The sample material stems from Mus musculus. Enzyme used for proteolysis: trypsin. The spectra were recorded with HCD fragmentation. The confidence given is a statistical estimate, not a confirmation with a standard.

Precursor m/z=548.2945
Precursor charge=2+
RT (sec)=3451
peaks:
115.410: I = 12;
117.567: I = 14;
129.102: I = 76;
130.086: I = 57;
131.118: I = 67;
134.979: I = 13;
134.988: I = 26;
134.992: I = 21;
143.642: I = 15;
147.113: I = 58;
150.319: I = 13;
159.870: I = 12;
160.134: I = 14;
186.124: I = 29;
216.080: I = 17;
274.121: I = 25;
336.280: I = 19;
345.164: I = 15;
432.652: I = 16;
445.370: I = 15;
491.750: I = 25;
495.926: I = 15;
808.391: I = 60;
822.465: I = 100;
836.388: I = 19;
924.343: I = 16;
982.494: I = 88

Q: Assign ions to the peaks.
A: y1 +K at 147.113, y6 at 822.465, y7 +C[+57.0215] at 982.494, y7 2+ at 491.750, b2 +IC[+57.0215] at 274.121, b5 2+ +MQR at 345.164, b6 +F at 836.388, y1-H2O at 129.102, y1-NH3 at 130.086, a6 at 808.391

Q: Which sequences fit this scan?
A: IC[+57.0215]MQRFIK 0.98

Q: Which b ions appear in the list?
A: b2, b5 and b6.

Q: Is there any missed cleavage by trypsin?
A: No cut occurred after R5, so the count is 1.